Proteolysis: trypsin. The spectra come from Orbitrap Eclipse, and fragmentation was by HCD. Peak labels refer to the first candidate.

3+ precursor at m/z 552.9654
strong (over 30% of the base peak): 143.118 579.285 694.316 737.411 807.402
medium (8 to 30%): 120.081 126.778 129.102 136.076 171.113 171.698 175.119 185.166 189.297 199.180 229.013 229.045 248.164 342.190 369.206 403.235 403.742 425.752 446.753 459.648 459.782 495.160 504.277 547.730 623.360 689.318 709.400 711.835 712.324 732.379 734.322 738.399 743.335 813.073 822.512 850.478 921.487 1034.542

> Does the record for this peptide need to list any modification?
None.

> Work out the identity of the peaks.
120.08 -> imm(F) | 175.12 -> y1 | 342.19 -> b3 | 369.21 -> b7(2+) | 425.75 -> b8(2+) | 579.29 -> y4 | 623.36 -> b6 | 694.32 -> y5 | 737.41 -> b7 | 807.40 -> y6 | 850.48 -> b8 | 1034.54 -> y8

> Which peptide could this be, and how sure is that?
ANRIPANLLDQFER (near certain, 99%)